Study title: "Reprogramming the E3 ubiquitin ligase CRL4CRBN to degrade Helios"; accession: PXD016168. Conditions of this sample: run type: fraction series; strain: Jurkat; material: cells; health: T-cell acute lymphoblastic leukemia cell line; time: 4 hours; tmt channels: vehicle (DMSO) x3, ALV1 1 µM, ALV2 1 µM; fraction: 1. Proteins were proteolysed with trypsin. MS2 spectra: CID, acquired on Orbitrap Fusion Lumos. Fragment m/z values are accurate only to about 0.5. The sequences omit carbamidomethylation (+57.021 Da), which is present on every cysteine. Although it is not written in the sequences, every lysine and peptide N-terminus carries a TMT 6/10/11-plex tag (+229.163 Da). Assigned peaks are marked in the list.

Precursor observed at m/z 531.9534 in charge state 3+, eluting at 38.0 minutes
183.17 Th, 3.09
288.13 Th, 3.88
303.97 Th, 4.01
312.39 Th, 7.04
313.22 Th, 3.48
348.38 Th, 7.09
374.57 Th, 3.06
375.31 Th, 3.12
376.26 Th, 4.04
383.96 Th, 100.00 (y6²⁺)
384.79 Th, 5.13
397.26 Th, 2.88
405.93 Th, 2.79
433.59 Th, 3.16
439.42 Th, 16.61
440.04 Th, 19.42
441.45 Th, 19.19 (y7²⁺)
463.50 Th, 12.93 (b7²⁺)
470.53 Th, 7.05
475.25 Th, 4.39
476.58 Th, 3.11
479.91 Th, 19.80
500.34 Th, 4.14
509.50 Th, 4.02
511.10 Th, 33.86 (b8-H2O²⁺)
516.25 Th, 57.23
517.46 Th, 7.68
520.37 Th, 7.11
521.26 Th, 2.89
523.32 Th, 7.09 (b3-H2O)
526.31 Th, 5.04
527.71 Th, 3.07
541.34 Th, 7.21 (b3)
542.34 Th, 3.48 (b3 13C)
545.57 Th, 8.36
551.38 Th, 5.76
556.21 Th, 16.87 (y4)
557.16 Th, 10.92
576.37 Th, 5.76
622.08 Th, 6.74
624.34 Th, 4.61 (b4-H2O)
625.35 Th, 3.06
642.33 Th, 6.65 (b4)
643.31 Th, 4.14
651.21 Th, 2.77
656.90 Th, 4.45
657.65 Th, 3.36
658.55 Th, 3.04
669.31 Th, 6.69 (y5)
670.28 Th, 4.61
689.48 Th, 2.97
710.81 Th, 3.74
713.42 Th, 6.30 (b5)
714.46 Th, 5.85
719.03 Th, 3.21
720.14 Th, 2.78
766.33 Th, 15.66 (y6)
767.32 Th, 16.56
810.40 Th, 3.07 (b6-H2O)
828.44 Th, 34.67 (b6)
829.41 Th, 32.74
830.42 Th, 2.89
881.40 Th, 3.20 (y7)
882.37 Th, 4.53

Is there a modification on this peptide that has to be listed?
The answer is no.

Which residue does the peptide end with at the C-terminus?
R (arginine).

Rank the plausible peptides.
1) PLTTADPIDEHR | confident, 99%

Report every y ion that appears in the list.
y4, y5, y6 and y7.